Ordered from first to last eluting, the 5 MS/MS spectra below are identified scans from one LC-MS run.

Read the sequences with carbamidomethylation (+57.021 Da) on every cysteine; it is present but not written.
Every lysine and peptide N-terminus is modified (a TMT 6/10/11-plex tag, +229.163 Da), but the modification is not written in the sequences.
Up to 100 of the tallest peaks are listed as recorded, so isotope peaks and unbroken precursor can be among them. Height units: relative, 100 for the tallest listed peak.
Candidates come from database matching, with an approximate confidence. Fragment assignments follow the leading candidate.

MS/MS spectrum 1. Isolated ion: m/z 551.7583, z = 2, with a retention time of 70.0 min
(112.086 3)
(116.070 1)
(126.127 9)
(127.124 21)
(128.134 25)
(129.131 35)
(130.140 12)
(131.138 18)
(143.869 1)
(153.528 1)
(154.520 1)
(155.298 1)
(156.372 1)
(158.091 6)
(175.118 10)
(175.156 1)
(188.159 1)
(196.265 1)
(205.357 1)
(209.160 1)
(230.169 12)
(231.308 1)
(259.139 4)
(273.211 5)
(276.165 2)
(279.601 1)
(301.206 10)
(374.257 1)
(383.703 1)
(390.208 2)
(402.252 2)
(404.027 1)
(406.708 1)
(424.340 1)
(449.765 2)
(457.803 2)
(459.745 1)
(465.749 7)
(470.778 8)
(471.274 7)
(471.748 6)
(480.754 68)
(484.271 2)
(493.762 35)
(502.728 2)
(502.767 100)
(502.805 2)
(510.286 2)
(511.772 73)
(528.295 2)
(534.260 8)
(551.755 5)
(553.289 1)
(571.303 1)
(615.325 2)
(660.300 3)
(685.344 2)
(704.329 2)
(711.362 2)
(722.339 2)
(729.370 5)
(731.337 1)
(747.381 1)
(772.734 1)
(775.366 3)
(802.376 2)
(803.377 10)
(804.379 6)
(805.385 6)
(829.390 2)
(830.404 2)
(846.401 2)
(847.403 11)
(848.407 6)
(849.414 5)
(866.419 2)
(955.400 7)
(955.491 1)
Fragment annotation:
  175.118 y1+
  276.165 y2+
  390.208 y3+
  534.260 y5+
  301.206 b1+
  402.252 b2+
  158.091 y1-NH3+
  259.139 y2-NH3+
  704.329 y7-H3PO4+
  528.295 b4-H3PO4+
  615.325 b5-H3PO4+
  729.370 b6-H3PO4+
  273.211 a1+
  374.257 a2+
  502.767 parent-H3PO4++
  551.755 parent++
  112.086 imm R-NH3
  230.169 cleaved tag
  126.127 reporter ion
  127.124 reporter ion
  128.134 reporter ion
  129.131 reporter ion
  130.140 reporter ion
  131.138 reporter ion
Best hit: ATS(ph)GSNTR (prob. 95%)
Error: +0.2 ppm; Share of listed intensity explained: 49%; Cleavages seen: 6 of 7; Residues whose order the peaks leave open: G4-S5

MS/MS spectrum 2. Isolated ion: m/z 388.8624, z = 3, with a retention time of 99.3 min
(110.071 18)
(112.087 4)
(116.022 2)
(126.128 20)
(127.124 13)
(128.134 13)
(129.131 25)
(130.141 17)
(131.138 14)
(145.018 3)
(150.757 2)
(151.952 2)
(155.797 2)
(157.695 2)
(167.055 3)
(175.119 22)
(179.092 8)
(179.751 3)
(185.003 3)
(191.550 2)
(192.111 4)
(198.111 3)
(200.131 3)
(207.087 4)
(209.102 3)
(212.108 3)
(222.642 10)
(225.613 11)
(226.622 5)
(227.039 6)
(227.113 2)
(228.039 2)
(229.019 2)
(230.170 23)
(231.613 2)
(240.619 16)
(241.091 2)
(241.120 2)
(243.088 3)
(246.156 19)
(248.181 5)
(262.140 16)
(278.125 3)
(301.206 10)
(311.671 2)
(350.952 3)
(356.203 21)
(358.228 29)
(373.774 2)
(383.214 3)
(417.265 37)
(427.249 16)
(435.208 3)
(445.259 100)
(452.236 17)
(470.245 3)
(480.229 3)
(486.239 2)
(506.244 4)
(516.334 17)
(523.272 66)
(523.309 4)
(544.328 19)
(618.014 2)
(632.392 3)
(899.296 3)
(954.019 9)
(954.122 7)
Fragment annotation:
  175.119 y1+
  246.156 y2+
  383.214 y3+
  192.111 y3++
  301.206 b1+
  358.228 b2+
  445.259 b3+
  544.328 b4+
  452.236 y4-H3PO4+
  226.622 y4-H3PO4++
  523.272 y5-H3PO4+
  262.140 y5-H3PO4++
  311.671 y6-H3PO4++
  427.249 b3-H2O+
  417.265 a3+
  516.334 a4+
  356.203 parent-H3PO4+++
  209.102 internal HA
  110.071 imm H
  112.087 imm R-NH3
  230.170 cleaved tag
  126.128 reporter ion
  127.124 reporter ion
  128.134 reporter ion
  129.131 reporter ion
  130.141 reporter ion
  131.138 reporter ion
Best hit: AGSVAS(ph)HAR (prob. 99%)
Error: +0.2 ppm; Share of listed intensity explained: 77%; Cleavages seen: 7 of 8; Organism: Chlamydomonas reinhardtii; Residues whose order the peaks leave open: A5-S6

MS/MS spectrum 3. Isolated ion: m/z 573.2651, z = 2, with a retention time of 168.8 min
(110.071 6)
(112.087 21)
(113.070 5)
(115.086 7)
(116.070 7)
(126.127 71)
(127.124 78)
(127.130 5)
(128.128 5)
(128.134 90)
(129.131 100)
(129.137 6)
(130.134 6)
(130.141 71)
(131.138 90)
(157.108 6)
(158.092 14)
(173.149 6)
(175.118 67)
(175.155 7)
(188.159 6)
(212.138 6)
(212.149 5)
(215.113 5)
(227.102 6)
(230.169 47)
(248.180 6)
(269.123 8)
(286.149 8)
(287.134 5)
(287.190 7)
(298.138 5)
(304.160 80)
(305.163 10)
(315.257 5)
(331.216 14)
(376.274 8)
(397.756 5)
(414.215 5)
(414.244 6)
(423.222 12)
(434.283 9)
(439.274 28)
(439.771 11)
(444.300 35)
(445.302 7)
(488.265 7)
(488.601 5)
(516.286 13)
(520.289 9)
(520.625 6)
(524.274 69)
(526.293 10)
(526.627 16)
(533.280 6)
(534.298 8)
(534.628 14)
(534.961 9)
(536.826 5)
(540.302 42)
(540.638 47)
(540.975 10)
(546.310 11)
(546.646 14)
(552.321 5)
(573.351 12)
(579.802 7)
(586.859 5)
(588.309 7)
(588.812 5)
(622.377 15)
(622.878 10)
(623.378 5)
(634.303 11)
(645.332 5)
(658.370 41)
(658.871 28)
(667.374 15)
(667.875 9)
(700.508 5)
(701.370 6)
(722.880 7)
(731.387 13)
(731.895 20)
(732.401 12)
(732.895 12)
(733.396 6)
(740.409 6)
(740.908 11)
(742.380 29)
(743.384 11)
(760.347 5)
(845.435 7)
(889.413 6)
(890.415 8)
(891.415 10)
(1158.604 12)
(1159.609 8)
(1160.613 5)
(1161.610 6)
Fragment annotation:
  175.118 y1+
  287.190 b1+
  634.303 b4+
  157.108 y1-H2O+
  158.092 y1-NH3+
  414.244 y4-H3PO4+
  760.347 b6-H3PO4+
  524.274 parent-H3PO4++
  112.087 imm R-NH3
  230.169 cleaved tag
  126.127 reporter ion
  127.124 reporter ion
  127.130 reporter ion
  128.128 reporter ion
  128.134 reporter ion
  129.131 reporter ion
  129.137 reporter ion
  130.134 reporter ion
  130.141 reporter ion
  131.138 reporter ion
Best hit: GMSEGS(ph)LR (prob. 99%)
Error: +0.5 ppm; Share of listed intensity explained: 45%; Cleavages seen: 3 of 7; Organism: Chlamydomonas reinhardtii; Residues whose order the peaks leave open: M2-E4, G5-L7

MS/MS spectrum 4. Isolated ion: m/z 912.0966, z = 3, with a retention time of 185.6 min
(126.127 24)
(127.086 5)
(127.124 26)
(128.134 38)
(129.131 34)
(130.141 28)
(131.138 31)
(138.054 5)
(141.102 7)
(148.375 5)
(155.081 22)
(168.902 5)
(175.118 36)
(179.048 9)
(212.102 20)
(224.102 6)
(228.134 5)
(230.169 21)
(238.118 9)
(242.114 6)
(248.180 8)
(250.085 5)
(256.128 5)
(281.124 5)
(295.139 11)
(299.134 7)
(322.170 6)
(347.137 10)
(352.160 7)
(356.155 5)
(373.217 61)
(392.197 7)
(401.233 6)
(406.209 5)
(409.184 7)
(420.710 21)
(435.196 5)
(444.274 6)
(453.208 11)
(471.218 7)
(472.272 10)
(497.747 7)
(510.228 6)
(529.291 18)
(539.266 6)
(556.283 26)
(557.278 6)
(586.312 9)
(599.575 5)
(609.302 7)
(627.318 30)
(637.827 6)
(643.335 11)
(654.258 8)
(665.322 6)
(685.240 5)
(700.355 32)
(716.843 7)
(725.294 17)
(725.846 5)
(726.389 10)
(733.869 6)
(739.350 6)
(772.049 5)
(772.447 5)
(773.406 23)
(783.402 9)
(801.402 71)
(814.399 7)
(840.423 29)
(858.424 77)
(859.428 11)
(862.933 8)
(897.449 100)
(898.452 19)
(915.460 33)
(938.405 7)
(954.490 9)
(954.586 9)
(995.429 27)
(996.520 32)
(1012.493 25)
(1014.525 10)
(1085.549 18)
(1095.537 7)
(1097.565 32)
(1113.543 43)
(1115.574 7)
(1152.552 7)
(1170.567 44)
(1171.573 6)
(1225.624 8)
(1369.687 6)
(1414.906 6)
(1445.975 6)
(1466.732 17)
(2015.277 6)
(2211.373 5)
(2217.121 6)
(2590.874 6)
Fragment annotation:
  175.118 y1+
  373.217 y3+
  654.258 y6+
  725.294 y7+
  938.405 y10+
  995.429 y11+
  401.233 b2+
  472.272 b3+
  529.291 b4+
  586.312 b5+
  643.335 b6+
  700.355 b7+
  801.402 b8+
  858.424 b9+
  1012.493 b11+
  1113.543 b12+
  1170.567 b13+
  556.283 y6-H3PO4+
  627.318 y7-H3PO4+
  726.389 y8-H3PO4+
  897.449 y11-H3PO4+
  996.520 y12-H3PO4+
  1097.565 y13-H3PO4+
  1225.624 y15-H3PO4+
  1369.687 y17-H3PO4+
  1466.732 y18-H3PO4+
  733.869 y18-H3PO4++
  1095.537 b12-H2O+
  1152.552 b13-H2O+
  444.274 a3+
  773.406 a8+
  1085.549 a12+
  127.086 internal GP-CO
  155.081 internal GP
  212.102 internal GPG
  224.102 internal PGS-H2O
  228.134 internal GVA
  238.118 internal TGP-H2O
  242.114 internal PGS
  256.128 internal TGP
  299.134 internal GPGS
  471.218 internal PGSGAT
  230.169 cleaved tag
  126.127 reporter ion
  127.124 reporter ion
  128.134 reporter ion
  129.131 reporter ion
  130.141 reporter ion
  131.138 reporter ion
  859.428 b9+ isotope
  898.452 y11-H3PO4+ isotope
  1171.573 b13+ isotope
Best hit: GNAGGGGTGPGTGPGSGATVGGGVAGGS(ph)PTR (prob. 99%)
Error: +0.3 ppm; Share of listed intensity explained: 75%; Cleavages seen: 17 of 30; Organism: Chlamydomonas reinhardtii; Residues whose order the peaks leave open: G1-N2, P10-G11, P14-V20, G22-V24, G26-S28, P29-T30

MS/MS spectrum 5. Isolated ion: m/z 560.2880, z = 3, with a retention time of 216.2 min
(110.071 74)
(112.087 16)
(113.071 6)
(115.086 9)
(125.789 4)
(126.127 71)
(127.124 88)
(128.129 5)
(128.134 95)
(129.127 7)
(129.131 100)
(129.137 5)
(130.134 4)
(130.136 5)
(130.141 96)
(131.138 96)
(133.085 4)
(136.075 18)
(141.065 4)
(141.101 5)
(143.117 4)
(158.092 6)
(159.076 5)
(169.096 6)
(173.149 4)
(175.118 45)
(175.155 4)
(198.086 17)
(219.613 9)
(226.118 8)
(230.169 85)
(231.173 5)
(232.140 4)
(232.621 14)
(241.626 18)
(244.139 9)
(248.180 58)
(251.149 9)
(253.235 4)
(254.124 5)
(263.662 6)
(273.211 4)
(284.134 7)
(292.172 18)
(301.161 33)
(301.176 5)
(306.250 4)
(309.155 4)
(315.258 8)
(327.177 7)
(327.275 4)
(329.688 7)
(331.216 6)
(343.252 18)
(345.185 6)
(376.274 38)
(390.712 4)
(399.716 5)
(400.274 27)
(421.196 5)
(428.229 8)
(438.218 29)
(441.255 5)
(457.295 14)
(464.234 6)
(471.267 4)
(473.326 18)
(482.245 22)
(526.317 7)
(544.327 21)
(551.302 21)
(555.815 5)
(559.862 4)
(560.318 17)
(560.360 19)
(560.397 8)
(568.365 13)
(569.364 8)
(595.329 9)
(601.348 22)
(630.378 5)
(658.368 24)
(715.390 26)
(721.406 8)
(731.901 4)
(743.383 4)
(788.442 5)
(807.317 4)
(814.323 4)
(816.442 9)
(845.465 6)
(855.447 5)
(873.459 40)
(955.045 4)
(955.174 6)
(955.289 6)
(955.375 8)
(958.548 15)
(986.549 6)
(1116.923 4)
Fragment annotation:
  175.118 y1+
  343.252 b1+
  400.274 b2+
  457.295 b3+
  544.327 b4+
  601.348 b5+
  658.368 b6+
  715.390 b7+
  816.442 b8+
  873.459 b9+
  986.549 b10+
  158.092 y1-NH3+
  244.139 y2-H3PO4+
  345.185 y3-H3PO4+
  482.245 y4-H3PO4+
  241.626 y4-H3PO4++
  595.329 y5-H3PO4+
  526.317 b4-H2O+
  855.447 b9-H2O+
  315.258 a1+
  630.378 a6+
  788.442 a8+
  845.465 a9+
  958.548 a10+
  110.071 imm H
  112.087 imm R-NH3
  230.169 cleaved tag
  126.127 reporter ion
  127.124 reporter ion
  128.129 reporter ion
  128.134 reporter ion
  129.127 reporter ion
  129.131 reporter ion
  129.137 reporter ion
  130.134 reporter ion
  130.136 reporter ion
  130.141 reporter ion
  131.138 reporter ion
  231.173 cleaved tag isotope
Best hit: LGGSGGGTGLLHTS(ph)R (prob. 90%) or LGGSGGGTGLLHT(ph)SR (prob. 5%)
The peaks do not settle the modification site.
Error: +1.1 ppm; Share of listed intensity explained: 66%; Cleavages seen: 11 of 14; Organism: Chlamydomonas reinhardtii; Residues whose order the peaks leave open: L11-S14

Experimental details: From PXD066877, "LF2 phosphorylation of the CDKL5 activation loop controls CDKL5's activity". Source species: Chlamydomonas reinhardtii. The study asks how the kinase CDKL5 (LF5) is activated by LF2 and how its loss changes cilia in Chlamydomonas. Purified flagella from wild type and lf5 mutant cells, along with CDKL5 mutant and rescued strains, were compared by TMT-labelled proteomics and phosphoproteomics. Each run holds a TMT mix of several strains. The sample: method: TMT 6-plex, Q Exactive Plus. Protease: trypsin. Fragmentation: HCD.